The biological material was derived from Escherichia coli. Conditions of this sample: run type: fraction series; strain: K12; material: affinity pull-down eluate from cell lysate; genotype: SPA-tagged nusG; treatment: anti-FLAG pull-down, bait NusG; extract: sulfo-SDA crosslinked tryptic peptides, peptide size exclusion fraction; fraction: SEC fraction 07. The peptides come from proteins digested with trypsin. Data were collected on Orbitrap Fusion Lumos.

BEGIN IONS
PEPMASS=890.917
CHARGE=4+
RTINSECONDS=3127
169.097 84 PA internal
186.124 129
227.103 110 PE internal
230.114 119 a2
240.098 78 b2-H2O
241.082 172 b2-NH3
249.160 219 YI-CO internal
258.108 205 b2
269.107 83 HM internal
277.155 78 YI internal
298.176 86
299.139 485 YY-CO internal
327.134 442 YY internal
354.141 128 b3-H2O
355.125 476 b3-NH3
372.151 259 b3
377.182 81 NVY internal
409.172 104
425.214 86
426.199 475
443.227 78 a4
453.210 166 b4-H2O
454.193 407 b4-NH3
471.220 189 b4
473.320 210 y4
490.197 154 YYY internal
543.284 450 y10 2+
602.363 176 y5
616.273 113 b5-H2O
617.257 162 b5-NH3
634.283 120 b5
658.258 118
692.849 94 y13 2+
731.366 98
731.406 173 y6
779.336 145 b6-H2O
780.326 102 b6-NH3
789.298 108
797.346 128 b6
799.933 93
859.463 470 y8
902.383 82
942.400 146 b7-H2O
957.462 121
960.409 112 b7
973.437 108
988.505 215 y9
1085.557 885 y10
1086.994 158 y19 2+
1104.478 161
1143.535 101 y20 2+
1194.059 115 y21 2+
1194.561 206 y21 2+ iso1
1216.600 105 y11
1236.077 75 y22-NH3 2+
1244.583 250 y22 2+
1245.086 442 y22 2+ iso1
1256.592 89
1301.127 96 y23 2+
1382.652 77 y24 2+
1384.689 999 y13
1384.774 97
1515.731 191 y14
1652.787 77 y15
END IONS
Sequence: QENVYYYITTLNENYHMPAMPEGAEEGIRK (near certain)
PTMs: none
Formula: C157H234N40O51S2
Matched intensity: 84%
Protein: Pyruvate dehydrogenase E1 component (aceE, P0AFG9)
Protein's organism: Escherichia coli
Measured neutral mass: 3559.639 Da
Stretches of unproven order: Q1-E2, N12-Y15, P18-A19, G23-A24, G27-K30